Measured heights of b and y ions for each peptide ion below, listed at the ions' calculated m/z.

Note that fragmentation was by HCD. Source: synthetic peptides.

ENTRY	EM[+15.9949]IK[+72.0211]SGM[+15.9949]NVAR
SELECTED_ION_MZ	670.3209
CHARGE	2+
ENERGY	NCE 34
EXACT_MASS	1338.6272
| M/Z | norm. int. [%] | annotation |
| ----- | ----- | ----- |
| 175.12 | 22 | y1 |
| 246.16 | 19 | y2 |
| 277.09 | 43 | b2 |
| 345.22 | 4 | y3 |
| 390.17 | 6 | b3 |
| 459.27 | 8 | y4 |
| 475.74 | 10 | y8²⁺ |
| 532.28 | 4 | y9²⁺ |
| 590.29 | 2 | b4 |
| 606.30 | 2 | y5 |
| 663.32 | 30 | y6 |
| 750.36 | 100 | y7 |
| 950.47 | 54 | y8 |
| 1063.56 | 29 | y9 |

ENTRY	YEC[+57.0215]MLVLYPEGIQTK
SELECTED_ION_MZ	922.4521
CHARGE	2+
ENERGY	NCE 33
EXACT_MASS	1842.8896
| M/Z | norm. int. [%] | annotation |
| ----- | ----- | ----- |
| 147.11 | 9 | y1 |
| 248.16 | 4 | y2 |
| 293.11 | 19 | b2 |
| 376.22 | 19 | y3 |
| 453.14 | 49 | b3 |
| 489.30 | 7 | y4 |
| 546.32 | 26 | y5 |
| 584.18 | 6 | b4 |
| 675.37 | 6 | y6 |
| 697.27 | 9 | b5 |
| 772.42 | 100 | y7 |
| 796.34 | 6 | b6 |
| 909.42 | 3 | b7 |
| 935.48 | 54 | y8 |
| 1048.57 | 35 | y9 |
| 1147.64 | 24 | y10 |
| 1260.72 | 8 | y11 |
| 1391.76 | 2 | y12 |
| 1551.79 | 4 | y13 |

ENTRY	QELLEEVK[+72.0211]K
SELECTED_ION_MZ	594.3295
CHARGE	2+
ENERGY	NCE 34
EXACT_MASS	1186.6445
| M/Z | norm. int. [%] | annotation |
| ----- | ----- | ----- |
| 147.11 | 26 | y1 |
| 258.11 | 35 | b2 |
| 347.23 | 100 | y2 |
| 371.19 | 21 | b3 |
| 446.30 | 35 | y3 |
| 575.34 | 48 | y4 |
| 704.38 | 95 | y5 |
| 742.36 | 2 | b6 |
| 817.47 | 55 | y6 |
| 841.43 | 7 | b7 |
| 930.55 | 43 | y7 |
| 1041.55 | 4 | b8 |
| 1059.59 | 7 | y8 |

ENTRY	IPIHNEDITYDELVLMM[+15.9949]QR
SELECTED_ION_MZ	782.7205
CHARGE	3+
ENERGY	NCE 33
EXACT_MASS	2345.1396
| M/Z | norm. int. [%] | annotation |
| ----- | ----- | ----- |
| 175.12 | 20 | y1 |
| 211.14 | 2 | b2 |
| 291.13 | 3 | y4²⁺ |
| 303.18 | 14 | y2 |
| 347.67 | 3 | y5²⁺ |
| 410.20 | 9 | b7²⁺ |
| 450.21 | 26 | y3 |
| 461.29 | 8 | b4 |
| 466.75 | 4 | b8²⁺ |
| 575.33 | 3 | b5 |
| 581.25 | 63 | y4 |
| 598.80 | 3 | b10²⁺ |
| 656.31 | 39 | b11²⁺ |
| 694.34 | 100 | y5 |
| 704.37 | 7 | b6 |
| 720.84 | 18 | b12²⁺ |
| 777.38 | 4 | b13²⁺ |
| 793.41 | 59 | y6 |
| 819.40 | 46 | b7 |
| 906.49 | 14 | y7 |
| 932.48 | 47 | b8 |
| 1033.53 | 34 | b9 |
| 1035.53 | 10 | y8 |
| 1150.56 | 12 | y9 |
| 1196.59 | 13 | b10 |
| 1311.62 | 21 | b11 |
| 1313.62 | 7 | y10 |
| 1440.66 | 43 | b12 |
| 1553.75 | 9 | b13 |
| 1652.82 | 2 | b14 |

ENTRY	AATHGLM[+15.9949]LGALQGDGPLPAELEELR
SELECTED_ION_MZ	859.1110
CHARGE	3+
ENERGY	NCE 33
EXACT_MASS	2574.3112
| M/Z | norm. int. [%] | annotation |
| ----- | ----- | ----- |
| 175.12 | 16 | y1 |
| 288.20 | 10 | y2 |
| 417.25 | 5 | y3 |
| 434.72 | 5 | b9²⁺ |
| 470.24 | 3 | b10²⁺ |
| 478.76 | 18 | y8²⁺ |
| 526.78 | 3 | b11²⁺ |
| 546.29 | 6 | y4 |
| 551.29 | 10 | b6 |
| 659.37 | 7 | y5 |
| 698.33 | 9 | b7 |
| 705.35 | 3 | b15²⁺ |
| 753.87 | 2 | b16²⁺ |
| 788.41 | 10 | y6 |
| 811.41 | 7 | b8 |
| 859.45 | 14 | y7 |
| 868.43 | 14 | b9 |
| 939.47 | 32 | b10 |
| 956.50 | 100 | y8 |
| 1052.56 | 13 | b11 |
| 1069.59 | 3 | y9 |
| 1166.64 | 16 | y10 |
| 1180.61 | 3 | b12 |
| 1223.66 | 21 | y11 |
| 1237.64 | 5 | b13 |
| 1338.69 | 4 | y12 |
| 1395.71 | 16 | y13 |
| 1409.68 | 6 | b15 |